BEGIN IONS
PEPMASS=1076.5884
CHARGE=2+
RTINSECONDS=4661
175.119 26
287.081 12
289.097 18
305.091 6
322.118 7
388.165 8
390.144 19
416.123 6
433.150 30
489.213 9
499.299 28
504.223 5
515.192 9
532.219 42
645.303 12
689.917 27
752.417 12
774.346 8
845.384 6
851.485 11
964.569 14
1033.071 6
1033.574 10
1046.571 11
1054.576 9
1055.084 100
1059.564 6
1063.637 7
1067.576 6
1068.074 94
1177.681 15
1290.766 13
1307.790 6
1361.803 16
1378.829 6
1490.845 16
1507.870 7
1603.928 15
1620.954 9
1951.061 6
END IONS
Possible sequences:
#1 (+43.01)-TC(+57.02)QVLEALNVLVNRPNIR (good)
Mods: carbamylation on the N-terminus and carbamidomethylation on C2 | Monoisotopic mass: 2151.1583 Da | Precursor mass error: +1.9 ppm | Intensity explained: 73% | Source protein: Ubiquitin/ISG15-conjugating enzyme E2 L6 (UBE2L6, O14933) | Position in protein: 101-118 | Protein's organism: Homo sapiens
Identified fragments: y(1) = 175.119; y(4) = 499.299; y(11) = 1307.790; y(12) = 1378.829; y(12)^2+ = 689.917; y(13) = 1507.870; y(14) = 1620.954; b(2) = 305.091; b(3) = 433.150; b(4) = 532.219; b(5) = 645.303; b(6) = 774.346; b(7) = 845.384; y(6)-NH3 = 752.417; y(7)-NH3 = 851.485; y(8)-NH3 = 964.569; y(9)-NH3 = 1063.637; y(10)-NH3 = 1177.681; y(11)-NH3 = 1290.766; y(12)-NH3 = 1361.803; y(13)-NH3 = 1490.845; y(14)-NH3 = 1603.928; b(2)-H2O = 287.081; b(3)-NH3 = 416.123; b(4)-NH3 = 515.192; a(4) = 504.223; p-H2O^2+ = 1067.576; p-NH3^2+ = 1068.074; internal-C(+57.02)Q = 289.097; internal-C(+57.02)QV = 388.165

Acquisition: Derived from Homo sapiens. Recorded for this sample: clinical group: histologically normal; time: adult; material: CD4+ T cells; extract: basic reversed-phase peptide fractionation; method: basic reversed-phase fractionation, LTQ Orbitrap Elite; fraction: 03. The proteins underwent trypsin digestion. Fragmentation type: HCD.